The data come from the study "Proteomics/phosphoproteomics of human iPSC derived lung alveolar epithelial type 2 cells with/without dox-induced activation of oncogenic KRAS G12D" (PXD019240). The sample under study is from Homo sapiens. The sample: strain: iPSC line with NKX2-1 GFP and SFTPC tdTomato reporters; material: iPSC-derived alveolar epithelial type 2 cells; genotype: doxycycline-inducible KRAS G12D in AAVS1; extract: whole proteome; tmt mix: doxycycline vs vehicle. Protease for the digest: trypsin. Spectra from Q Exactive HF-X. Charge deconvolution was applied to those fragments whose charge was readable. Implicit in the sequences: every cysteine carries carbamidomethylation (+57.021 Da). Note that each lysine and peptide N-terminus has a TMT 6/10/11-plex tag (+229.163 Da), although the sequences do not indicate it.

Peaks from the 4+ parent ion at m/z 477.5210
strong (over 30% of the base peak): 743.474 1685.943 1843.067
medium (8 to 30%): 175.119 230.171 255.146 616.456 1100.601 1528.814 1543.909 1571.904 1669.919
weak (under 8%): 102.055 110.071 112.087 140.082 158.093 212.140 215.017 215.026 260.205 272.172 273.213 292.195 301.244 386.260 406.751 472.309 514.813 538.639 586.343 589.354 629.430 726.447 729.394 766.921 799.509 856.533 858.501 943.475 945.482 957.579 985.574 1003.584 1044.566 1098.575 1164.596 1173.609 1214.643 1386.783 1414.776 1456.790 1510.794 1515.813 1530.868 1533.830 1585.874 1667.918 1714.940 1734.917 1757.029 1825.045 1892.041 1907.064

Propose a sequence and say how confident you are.
M(+15.99)KEGEN(+0.98)NKPR
Reliability: 99%

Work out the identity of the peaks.
743.474 y4, 1100.601 b6-CH4SO, 230.171 cleaved tag, 1571.904 b8-CH4SO, 255.146 y2-NH3, 175.119 y1, 1530.868 y9, 858.501 y5, 1044.566 y7, 272.172 y2, 985.574 b5-CH4SO, 726.447 y4-NH3, 1714.940 b9-H2O, 1907.064 prec, 799.509 b3-CH4SO, 1214.643 b7-CH4SO, 629.430 y3, 112.087 immonium R-NH3, 158.093 y1-NH3, 856.533 b4-CH4SO, 1164.596 b6, 1173.609 y8, 102.055 immonium E